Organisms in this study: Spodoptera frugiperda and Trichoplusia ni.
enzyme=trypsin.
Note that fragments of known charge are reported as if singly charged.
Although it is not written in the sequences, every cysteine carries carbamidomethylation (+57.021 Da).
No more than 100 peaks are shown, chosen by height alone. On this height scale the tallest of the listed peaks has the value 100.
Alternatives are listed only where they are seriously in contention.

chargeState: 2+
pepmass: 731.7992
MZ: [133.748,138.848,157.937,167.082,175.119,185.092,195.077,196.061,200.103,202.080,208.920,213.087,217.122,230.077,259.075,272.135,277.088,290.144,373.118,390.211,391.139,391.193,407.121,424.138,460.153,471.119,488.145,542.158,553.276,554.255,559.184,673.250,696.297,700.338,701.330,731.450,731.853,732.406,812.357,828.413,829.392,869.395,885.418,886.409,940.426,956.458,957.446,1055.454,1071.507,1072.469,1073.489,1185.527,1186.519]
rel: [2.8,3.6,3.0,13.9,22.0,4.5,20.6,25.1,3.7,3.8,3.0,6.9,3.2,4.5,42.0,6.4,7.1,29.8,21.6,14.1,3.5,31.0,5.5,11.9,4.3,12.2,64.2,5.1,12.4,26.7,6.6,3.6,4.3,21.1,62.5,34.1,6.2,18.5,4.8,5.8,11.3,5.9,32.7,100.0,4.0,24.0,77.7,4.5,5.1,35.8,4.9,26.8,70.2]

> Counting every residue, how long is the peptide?
It has 12 residues.

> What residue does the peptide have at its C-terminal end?
R, arginine.

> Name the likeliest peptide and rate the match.
1. EM(ox)NDAGQFYTN(deam)R [fairly confident, 90%]

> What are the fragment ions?
175.12: y1+
213.09: b2-CH4SO+
230.08: internal ND
259.08: b2-H2O+
272.14: y2-H2O+
277.09: b2+
290.14: y2+
373.12: b3-H2O+
391.19: y3+
488.15: b4-H2O+
554.26: y4+
559.18: b5-H2O+
701.33: y5+
812.36: y6-NH3+
829.39: y6+
869.40: y7-NH3+
886.41: y7+
940.43: y8-NH3+
957.45: y8+
1055.45: y9-NH3+
1072.47: y9+
1186.52: y10+

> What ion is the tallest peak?
The identity of the m/z 886.409 peak is y7+: the last 7 residues (GQFYTNR), charge 1+.